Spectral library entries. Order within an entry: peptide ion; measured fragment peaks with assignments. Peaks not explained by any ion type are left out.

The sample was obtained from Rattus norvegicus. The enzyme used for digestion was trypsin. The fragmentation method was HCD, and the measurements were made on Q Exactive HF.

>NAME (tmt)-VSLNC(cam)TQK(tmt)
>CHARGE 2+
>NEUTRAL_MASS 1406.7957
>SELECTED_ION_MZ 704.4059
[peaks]
1) 230.170(100) whole tag
2) 301.243(15) a1
3) 329.239(28) b1
4) 376.276(60) y1
5) 416.272(12) b2
6) 504.334(9) y2
7) 529.357(8) b3
8) 605.385(7) y3
9) 695.896(26) precursor-NH3++
10) 765.413(7) y4
11) 879.453(14) y5
12) 1079.571(27) y7
Conf.: almost certain, 99%

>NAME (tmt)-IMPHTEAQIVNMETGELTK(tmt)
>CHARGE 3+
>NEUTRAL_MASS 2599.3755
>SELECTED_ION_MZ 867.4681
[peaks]
1) 110.072(14) imm H
2) 230.171(23) whole tag
3) 376.276(37) y1
4) 469.754(17) b6++
5) 474.296(11) b2
6) 477.325(31) y2
7) 505.271(31) b7++
8) 569.301(91) b8++
9) 569.802(100) b8++ 13C
10) 590.409(23) y3
11) 625.843(37) b9++
12) 626.345(46) b9++ 13C
13) 675.379(11) b10++
14) 708.408(11) b4
15) 732.400(13) b11++
16) 776.475(29) y5
17) 877.521(30) y6
18) 1006.565(19) y7
19) 1137.599(15) b8
20) 1251.655(22) y9
21) 1350.728(13) y10
22) 1351.725(14) y10 13C
Conf.: almost certain, 99%